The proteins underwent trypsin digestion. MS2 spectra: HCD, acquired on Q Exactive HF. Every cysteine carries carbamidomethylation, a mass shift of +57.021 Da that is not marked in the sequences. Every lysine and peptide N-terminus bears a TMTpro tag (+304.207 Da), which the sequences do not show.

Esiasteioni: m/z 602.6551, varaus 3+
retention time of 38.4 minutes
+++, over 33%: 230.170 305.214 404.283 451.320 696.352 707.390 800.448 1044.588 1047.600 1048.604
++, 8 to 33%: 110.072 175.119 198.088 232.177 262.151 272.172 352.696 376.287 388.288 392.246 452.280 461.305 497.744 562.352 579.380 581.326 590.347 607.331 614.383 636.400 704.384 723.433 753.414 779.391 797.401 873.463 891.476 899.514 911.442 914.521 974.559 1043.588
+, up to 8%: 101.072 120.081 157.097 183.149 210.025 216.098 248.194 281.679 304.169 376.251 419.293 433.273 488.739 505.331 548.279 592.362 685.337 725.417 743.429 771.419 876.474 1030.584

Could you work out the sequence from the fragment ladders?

A neutral mass of 1804.943 Da follows from the precursor at m/z 602.6551 with charge 3+.

We read the y series from the C-terminus, starting from water plus a proton (19.018):
y1 451.320: +432.302 = K(+304.21)
y2 579.380: +128.060 = Q
y3 636.400: +57.020 = G
y4 723.433: +87.033 = S
Subtract the last y ion from the whole peptide (MH+): 1082.52 = a stretch that the mass alone does not identify

b series, read from the N-terminus, beginning at a proton (1.007):
b1 452.280: +451.273 = F with the terminal +304.21
b2 581.326: +129.046 = E
b3 696.352: +115.026 = D
b4 797.401: +101.049 = T
b5 911.442: +114.041 = N

Across the two ladders, b 911.442 to the complement of y 723.433: 172.08 = perhaps A + T (order unknown)

Partial sequence: FEDTN(172.08 Da)SGQK.

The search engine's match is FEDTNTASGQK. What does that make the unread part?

TA accounts for the 172.08 gap (calc. 172.085).
Its calculated mass is 1804.945 Da, and the precursor gives 1804.943.

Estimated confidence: 99%
Fragment assignments: 451.320: y1; 579.380: y2; 636.400: y3; 723.433: y4; 452.280: b1; 581.326: b2; 696.352: b3; 797.401: b4; 911.442: b5; 562.352: y2-NH3; 281.679: y2-NH3++; 779.391: b4-H2O; 198.088: internal ASG-H2O; 216.098: internal ASG; 101.072: Q immonium; 120.081: F immonium; 305.214: intact tag